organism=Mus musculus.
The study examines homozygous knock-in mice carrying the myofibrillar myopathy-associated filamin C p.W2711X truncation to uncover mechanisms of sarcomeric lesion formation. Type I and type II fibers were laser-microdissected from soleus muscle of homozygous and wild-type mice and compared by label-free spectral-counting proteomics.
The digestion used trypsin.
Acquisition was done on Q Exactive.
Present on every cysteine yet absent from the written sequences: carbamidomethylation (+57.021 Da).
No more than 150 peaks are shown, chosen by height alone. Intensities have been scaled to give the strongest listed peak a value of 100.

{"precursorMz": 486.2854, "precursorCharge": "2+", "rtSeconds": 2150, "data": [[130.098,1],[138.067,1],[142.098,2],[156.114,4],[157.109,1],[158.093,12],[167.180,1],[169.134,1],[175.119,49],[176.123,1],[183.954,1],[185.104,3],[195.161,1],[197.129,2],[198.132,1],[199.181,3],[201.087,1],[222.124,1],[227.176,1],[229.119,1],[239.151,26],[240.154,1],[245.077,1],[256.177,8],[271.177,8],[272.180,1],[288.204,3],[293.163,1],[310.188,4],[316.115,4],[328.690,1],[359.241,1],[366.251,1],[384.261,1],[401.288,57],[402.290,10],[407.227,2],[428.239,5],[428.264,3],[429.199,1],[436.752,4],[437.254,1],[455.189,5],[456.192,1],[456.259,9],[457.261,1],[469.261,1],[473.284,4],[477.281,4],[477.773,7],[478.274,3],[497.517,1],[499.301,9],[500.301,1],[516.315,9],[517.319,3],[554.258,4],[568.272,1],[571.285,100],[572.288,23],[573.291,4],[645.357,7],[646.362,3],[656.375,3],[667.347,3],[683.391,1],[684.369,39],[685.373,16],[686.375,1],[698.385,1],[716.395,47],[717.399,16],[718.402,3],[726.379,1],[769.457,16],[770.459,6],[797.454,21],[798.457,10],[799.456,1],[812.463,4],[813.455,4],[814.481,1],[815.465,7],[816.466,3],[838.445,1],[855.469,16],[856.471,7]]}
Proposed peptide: VRAEDLLR - 99%
Mods: none
Molecular formula: C41H74N14O13
Calculated monoisotopic mass: 970.5560 Da
Precursor error: +0.3 ppm
Intensity explained: 90%
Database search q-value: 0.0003
Source protein: Myosin-binding protein C, slow-type (Mybpc1, A0A571BEN1)
Residues: 68-75
Protein's organism: Mus musculus
Identified fragments:
175.119 y1
288.204 y2
401.288 y3
516.315 y4
645.357 y5
716.395 y6
436.752 y7²⁺
256.177 b2
456.259 b4
571.285 b5
684.369 b6
797.454 b7
157.109 y1-H2O
158.093 y1-NH3
271.177 y2-NH3
384.261 y3-NH3
698.385 y6-H2O
855.469 y7-NH3
428.239 y7-NH3²⁺
239.151 b2-NH3
310.188 b3-NH3
554.258 b5-NH3
667.347 b6-NH3
428.264 a4
656.375 a6
769.457 a7
477.281 precursor-H2O²⁺
477.773 precursor-NH3²⁺
199.181 int LL-CO
201.087 int AE
227.176 int LL
229.119 int DL
245.077 int ED
316.115 int AED
429.199 int AEDL
176.123 y1 M+1
240.154 b2-NH3 M+1
272.180 y2-NH3 M+1
402.290 y3 M+1
437.254 y7²⁺ M+1
457.261 b4 M+1
478.274 precursor-NH3²⁺ M+1
517.319 y4 M+1
572.288 b5 M+1
573.291 b5 M+2
646.362 y5 M+1
685.373 b6 M+1
686.375 b6 M+2
717.399 y6 M+1
718.402 y6 M+2
770.459 a7 M+1
798.457 b7 M+1
799.456 b7 M+2
856.471 y7-NH3 M+1